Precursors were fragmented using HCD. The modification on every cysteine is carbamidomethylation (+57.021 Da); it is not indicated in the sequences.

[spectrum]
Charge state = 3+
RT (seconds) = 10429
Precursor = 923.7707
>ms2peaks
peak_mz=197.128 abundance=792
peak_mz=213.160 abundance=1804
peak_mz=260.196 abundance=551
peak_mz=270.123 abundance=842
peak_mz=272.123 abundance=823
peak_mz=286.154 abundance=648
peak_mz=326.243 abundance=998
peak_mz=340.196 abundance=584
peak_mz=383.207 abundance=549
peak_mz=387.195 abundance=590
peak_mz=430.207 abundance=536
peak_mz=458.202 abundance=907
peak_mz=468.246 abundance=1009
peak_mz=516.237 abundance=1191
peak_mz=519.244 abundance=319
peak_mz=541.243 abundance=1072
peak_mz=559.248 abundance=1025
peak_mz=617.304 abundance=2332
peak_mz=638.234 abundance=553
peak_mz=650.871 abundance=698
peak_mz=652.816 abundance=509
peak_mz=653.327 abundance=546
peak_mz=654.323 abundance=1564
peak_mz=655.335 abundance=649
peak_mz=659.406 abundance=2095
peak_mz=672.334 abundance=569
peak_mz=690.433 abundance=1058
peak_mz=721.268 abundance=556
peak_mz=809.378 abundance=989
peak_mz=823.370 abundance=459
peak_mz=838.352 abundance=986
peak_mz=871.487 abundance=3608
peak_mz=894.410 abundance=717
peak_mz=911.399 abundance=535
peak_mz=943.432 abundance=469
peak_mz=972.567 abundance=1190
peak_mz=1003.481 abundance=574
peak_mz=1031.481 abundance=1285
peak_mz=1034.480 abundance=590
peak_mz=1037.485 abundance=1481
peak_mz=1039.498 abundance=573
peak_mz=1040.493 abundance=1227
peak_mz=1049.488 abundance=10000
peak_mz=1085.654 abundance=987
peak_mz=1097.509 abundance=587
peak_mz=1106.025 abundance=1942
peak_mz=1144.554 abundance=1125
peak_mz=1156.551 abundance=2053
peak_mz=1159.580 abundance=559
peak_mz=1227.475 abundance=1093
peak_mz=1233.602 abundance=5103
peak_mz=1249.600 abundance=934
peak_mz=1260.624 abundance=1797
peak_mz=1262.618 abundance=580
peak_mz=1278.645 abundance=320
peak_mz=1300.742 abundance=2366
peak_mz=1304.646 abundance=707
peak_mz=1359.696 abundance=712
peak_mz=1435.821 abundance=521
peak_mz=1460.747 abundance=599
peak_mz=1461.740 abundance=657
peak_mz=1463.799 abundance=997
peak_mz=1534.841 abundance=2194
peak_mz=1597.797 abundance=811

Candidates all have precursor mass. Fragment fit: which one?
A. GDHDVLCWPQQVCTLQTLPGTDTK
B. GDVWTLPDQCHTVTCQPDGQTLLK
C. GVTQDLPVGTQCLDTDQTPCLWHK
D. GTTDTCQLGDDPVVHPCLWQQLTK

Chosen: B (GDVWTLPDQCHTVTCQPDGQTLLK). Matched b and y fragment ions: 0 for A, 16 for B, 0 for C and 0 for D.

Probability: 99%
Assigned peaks:
- y18++, 1049.488
- y8, 871.487
- y6, 659.406
- y20++, 1156.551
- y19++, 1106.025
- y11, 1260.624
- b6-H2O, 654.323
- b5-H2O, 541.243
- b5, 559.248
- y21++, 1249.600
- b4, 458.202
- b3, 272.123
- y14, 1597.797
- y12, 1359.696
- y13 isotope, 1461.740
- VW internal, 286.154
- y13, 1460.747
- y19-NH3++, 1097.509
- b6, 672.334
- y10, 1159.580
- PDQCH internal, 638.234
- y2, 260.196
- a4, 430.207